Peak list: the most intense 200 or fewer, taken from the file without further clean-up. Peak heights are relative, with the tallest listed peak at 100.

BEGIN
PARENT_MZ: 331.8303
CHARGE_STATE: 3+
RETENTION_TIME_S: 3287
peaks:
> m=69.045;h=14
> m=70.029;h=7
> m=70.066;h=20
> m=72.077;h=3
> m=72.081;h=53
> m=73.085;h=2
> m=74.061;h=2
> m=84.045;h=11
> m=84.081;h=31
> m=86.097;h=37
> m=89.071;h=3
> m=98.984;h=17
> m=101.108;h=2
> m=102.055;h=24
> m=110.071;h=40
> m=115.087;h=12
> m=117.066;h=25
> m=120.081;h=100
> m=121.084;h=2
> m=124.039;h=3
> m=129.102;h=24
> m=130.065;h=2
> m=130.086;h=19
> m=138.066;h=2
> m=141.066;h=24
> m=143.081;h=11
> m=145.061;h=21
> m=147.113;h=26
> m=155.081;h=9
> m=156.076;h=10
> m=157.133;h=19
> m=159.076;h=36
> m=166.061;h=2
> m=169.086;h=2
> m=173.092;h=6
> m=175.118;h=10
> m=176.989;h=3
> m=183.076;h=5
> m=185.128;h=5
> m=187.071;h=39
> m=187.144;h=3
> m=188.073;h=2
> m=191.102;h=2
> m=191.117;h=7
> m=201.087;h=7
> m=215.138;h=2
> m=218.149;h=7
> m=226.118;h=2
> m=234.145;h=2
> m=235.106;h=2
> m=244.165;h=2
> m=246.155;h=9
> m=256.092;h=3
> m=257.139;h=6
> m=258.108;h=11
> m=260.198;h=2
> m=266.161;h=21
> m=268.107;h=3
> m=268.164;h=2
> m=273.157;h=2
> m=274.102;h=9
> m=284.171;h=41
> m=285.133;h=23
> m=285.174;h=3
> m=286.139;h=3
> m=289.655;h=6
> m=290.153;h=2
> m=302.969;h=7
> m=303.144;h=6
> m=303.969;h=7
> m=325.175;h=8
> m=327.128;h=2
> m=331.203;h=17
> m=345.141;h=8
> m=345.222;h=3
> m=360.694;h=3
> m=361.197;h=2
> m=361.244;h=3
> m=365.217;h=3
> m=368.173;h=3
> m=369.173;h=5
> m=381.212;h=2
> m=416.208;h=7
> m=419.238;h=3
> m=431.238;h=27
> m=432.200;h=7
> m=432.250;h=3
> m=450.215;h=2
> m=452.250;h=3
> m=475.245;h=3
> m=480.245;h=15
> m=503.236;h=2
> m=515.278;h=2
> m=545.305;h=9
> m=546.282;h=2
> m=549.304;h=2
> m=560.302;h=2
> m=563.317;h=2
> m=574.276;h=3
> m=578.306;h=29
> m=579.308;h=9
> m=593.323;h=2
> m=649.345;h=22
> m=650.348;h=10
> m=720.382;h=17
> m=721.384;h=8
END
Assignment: SGEAAFFHK (0.99)
Modifications: none
Formula: C46H64N12O13
Monoisotopic mass: 992.4716 Da
Error: -2.5 ppm
Protein match: Uncharacterized glycosyl hydrolase YBR056W (YBR056W, P38081)
Location: 194-202
Taxon: Saccharomyces cerevisiae
Precursor neutral mass: 992.469 Da
Residues whose order the peaks leave open: S1-G2
What each peak is: 147.113 (y1), 74.061 (y1^2), 284.171 (y2), 431.238 (y3), 578.306 (y4), 289.655 (y4^2), 649.345 (y5), 325.175 (y5^2), 720.382 (y6), 360.694 (y6^2), 145.061 (b2), 274.102 (b3), 345.141 (b4), 129.102 (y1-H2O), 130.086 (y1-NH3), 266.161 (y2-H2O), 416.208 (y7-H2O^2), 256.092 (b3-H2O), 327.128 (b4-H2O), 117.066 (a2), 258.108 (int(GEA)), 432.200 (int(FFH)), 503.236 (int(AFFH)), 84.045 (imm. E-H2O), 84.081 (imm. K-NH3), 101.108 (imm. K), 102.055 (imm. E), 110.071 (imm. H), 120.081 (imm. F), 121.084 (imm. F+i), 285.174 (y2+i), 361.197 (y6^2+i), 579.308 (y4+i), 650.348 (y5+i), 721.384 (y6+i)

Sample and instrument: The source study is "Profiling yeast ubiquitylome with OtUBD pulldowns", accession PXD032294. Species sampled: Saccharomyces cerevisiae. Experimental condition: material: whole cell lysate, affinity pulldown eluate; medium: YPD; time: mid-exponential phase. The sample was digested using trypsin. Instrument of acquisition: Q Exactive.